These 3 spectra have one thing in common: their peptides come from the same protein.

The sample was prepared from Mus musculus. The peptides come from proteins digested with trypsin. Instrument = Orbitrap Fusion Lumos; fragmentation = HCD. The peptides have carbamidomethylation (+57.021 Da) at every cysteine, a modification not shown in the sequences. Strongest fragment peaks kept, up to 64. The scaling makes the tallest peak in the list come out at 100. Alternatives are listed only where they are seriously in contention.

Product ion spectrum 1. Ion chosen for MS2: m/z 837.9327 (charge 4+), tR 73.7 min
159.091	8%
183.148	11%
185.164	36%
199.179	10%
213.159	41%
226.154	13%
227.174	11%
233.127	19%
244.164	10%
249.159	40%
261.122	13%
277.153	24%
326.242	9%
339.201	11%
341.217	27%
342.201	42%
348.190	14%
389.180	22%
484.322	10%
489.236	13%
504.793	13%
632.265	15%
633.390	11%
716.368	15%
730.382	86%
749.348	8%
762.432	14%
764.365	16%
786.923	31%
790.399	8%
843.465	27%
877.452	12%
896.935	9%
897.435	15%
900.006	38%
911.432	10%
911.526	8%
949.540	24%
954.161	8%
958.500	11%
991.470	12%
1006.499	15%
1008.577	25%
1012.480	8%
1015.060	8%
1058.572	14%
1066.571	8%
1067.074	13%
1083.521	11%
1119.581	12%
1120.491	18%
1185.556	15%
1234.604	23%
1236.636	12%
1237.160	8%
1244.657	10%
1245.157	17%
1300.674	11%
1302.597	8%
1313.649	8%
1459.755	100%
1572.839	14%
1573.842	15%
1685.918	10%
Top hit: VLEM(ox)PYQGGELSMVILLPKDIEDESTGLKK
Chance of being right: 0.99
Ion assignments: 185.164: a2, 199.179: int(IL-CO), 213.159: b2, 226.154: int(PK), 227.174: int(IL), 233.127: int(PY-CO), 261.122: int(PY), 326.242: int(VIL), 342.201: b3, 389.180: int(PYQ), 489.236: b4, 632.265: int(PYQGGE), 633.390: y6, 730.382: y13++, 749.348: b6, 762.432: y7, 786.923: y14++, 843.465: y15++, 877.452: y8, 900.006: y16++, 949.540: y17++, 954.161: y26+++, 1006.499: y9, 1015.060: y18++, 1058.572: y19++, 1119.581: y10, 1120.491: b10, 1234.604: y11, 1236.636: b22++, 1302.597: b12-H2O, 1459.755: y13, 1572.839: y14, 1573.842: y14 isotope, 1685.918: y15

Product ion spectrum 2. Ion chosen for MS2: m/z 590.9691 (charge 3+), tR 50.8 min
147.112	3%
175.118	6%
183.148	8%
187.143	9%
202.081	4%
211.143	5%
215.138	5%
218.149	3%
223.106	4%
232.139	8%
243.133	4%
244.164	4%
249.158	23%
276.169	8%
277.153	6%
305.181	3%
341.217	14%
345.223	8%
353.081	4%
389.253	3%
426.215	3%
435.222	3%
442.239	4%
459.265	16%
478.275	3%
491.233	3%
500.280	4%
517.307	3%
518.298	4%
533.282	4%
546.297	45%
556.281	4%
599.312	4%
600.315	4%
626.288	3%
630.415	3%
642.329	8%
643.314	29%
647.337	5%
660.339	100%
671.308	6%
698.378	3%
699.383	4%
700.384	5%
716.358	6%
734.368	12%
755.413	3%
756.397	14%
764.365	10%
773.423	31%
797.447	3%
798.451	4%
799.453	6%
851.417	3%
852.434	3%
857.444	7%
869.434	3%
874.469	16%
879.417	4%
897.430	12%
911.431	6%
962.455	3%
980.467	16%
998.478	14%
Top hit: FKIEESYTLNSNLGR
Chance of being right: 0.99
Ion assignments: 175.118: y1, 187.143: int(TL-CO), 202.081: int(NS), 215.138: int(TL), 232.139: y2, 243.133: int(IE), 276.169: b2, 345.223: y3, 389.253: b3, 442.239: y4-NH3, 459.265: y4, 491.233: b8-NH3++, 500.280: b4-H2O, 518.298: b4, 546.297: y5, 556.281: b9++, 642.329: y6-H2O, 643.314: y6-NH3, 647.337: b5, 660.339: y6, 716.358: b6-H2O, 734.368: b6, 755.413: y7-H2O, 756.397: y7-NH3, 773.423: y7, 857.444: y8-NH3, 869.434: a7, 874.469: y8, 879.417: b7-H2O, 897.430: b7, 980.467: b8-H2O, 998.478: b8

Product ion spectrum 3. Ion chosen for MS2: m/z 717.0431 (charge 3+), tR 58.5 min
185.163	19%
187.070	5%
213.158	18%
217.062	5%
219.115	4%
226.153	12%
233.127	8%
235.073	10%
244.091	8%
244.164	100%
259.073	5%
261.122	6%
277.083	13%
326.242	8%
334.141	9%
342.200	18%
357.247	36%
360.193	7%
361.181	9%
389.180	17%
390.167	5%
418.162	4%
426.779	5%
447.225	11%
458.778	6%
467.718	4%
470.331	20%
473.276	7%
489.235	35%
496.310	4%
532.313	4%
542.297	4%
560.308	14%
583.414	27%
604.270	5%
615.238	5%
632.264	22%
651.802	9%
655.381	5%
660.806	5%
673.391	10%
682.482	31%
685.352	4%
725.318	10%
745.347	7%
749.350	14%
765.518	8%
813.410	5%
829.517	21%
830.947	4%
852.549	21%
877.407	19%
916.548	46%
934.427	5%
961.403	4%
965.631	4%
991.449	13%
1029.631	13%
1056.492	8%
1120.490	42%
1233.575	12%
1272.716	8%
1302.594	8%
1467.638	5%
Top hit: VLEM(ox)PYQGGELSM(ox)VILLPK
Chance of being right: 0.99
Ion assignments: 185.163: a2, 187.070: int(GE), 213.158: b2, 217.062: int(SM(ox)-H2O), 226.153: y2-H2O, 233.127: int(PY-CO), 235.073: int(SM(ox)), 244.091: int(GGE), 244.164: y2, 259.073: int(EM(ox)-H2O), 261.122: int(PY), 277.083: int(EM(ox)), 326.242: int(VIL), 334.141: int(SM(ox)V), 342.200: b3, 357.247: y3, 360.193: int(M(ox)VI), 389.180: int(PYQ), 390.167: int(LEM(ox)), 426.779: y8-CH4SO++, 447.225: int(LSM(ox)V), 458.778: y8++, 470.331: y4, 473.276: int(M(ox)VIL), 489.235: b4, 583.414: y5, 632.264: int(PYQGGE), 682.482: y6, 685.352: b6-CH4SO, 749.350: b6, 765.518: y7-CH4SO, 813.410: b7-CH4SO, 829.517: y7, 830.947: y15++, 852.549: y8-CH4SO, 877.407: b7, 916.548: y8, 934.427: b8, 965.631: y9-CH4SO, 991.449: b9, 1029.631: y9, 1056.492: b10-CH4SO, 1120.490: b10, 1233.575: b11, 1272.716: y12, 1302.594: b12-H2O, 1467.638: b13

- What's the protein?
  Leukocyte elastase inhibitor A (Serpinb1a, Q9D154).

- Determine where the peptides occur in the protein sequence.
  VLEMPYQGGELSMVILLPK (216-234), VLEMPYQGGELSMVILLPKDIEDESTGLKK (216-245), FKIEESYTLNSNLGR (276-290).

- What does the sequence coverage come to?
  The coverage comes to 45 of 379 residues, or 12%.